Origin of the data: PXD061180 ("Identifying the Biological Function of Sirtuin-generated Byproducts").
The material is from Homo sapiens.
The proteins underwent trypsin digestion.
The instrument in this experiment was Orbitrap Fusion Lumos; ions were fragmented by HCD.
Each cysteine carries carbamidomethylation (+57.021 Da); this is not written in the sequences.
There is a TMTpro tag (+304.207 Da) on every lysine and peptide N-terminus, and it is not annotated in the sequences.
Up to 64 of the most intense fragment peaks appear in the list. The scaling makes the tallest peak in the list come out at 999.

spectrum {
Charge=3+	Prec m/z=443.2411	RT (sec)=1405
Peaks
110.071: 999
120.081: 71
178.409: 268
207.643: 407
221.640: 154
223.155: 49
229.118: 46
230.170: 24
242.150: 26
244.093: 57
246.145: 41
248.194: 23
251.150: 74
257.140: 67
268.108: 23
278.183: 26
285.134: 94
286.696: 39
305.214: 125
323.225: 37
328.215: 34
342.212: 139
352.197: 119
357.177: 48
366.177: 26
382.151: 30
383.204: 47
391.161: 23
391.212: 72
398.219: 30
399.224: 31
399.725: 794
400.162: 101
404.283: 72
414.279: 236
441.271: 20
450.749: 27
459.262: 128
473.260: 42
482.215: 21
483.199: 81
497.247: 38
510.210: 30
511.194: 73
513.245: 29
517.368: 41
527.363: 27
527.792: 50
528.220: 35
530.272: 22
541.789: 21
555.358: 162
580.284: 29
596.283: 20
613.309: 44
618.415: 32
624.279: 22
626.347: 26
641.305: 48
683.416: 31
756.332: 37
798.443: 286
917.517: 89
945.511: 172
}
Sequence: HLQDFHLN
Certainty: very high
Modifications: only the fixed ones
Monoisotopic mass: 1326.7005 Da
Error: +0.7 ppm
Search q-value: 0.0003
Organism: Homo sapiens
Precursor neutral mass: 1326.701 Da
Cleavage: one end was not made by the enzyme
Assigned peaks: imm H 110.071, b4++ 399.725, b4 798.443, a1 414.279, b5 945.511, b2 555.358, b1++ 221.640, b3++ 342.212, intact tag 305.214, internal DFH 400.162, internal FH 285.134, a5 917.517, internal HL 251.150, b4-NH3++ 391.212, imm F 120.081, internal FH-CO 257.140, internal QD 244.093, internal HL-CO 223.155, internal LQD 357.177, y3 383.204, y2-NH3 229.118, b5++ 473.260, y2 246.145, y6-NH3 756.332, internal QDFH 528.220, b3 683.416, internal FHL 398.219, y4-NH3 513.245, a2 527.363, b2++ 278.183, internal LQ 242.150, y3-NH3 366.177, internal QDF 391.161, y4 530.272, b6++ 541.789